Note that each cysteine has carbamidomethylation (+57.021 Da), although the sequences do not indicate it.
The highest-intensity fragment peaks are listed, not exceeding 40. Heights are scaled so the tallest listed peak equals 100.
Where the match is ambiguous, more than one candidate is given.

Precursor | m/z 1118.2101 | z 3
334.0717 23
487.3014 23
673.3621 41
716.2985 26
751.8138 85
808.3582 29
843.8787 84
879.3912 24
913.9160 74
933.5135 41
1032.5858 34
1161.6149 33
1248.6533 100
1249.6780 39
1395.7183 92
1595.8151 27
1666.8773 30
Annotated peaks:
487.3014,y4
673.3621,y6
716.2985,b14^2+
751.8138,b15^2+
808.3582,b16^2+
843.8787,b17^2+
879.3912,b18^2+
913.9160,b19-H2O^2+
933.5135,y8
1032.5858,y9
1161.6149,y10
1248.6533,y11
1395.7183,y12
1595.8151,y14
1666.8773,y15
Peptide: THDNPQGHAEASADALAASLFSEVFIADQLAR [0.90]
Modified residues: none | Formula: C145H222N42O50 | Calculated mass: 3351.6120 Da | Error: -1.1 ppm | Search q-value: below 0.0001 | Source protein: Transcriptional regulator, MarR family (Pden_2588, A1B581) | Location: 5-36 | Organism: Paracoccus denitrificans | Precursor neutral mass: 3351.608 Da

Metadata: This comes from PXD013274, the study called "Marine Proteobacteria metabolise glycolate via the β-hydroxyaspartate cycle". The sample was sourced from Paracoccus denitrificans PD1222. Conditions of this sample: strain: PD1222; material: cells; time: mid-exponential phase; extract: SDS lysate, tryptic peptides (SP3). Proteolysis was carried out with trypsin. Spectra were acquired on Q Exactive.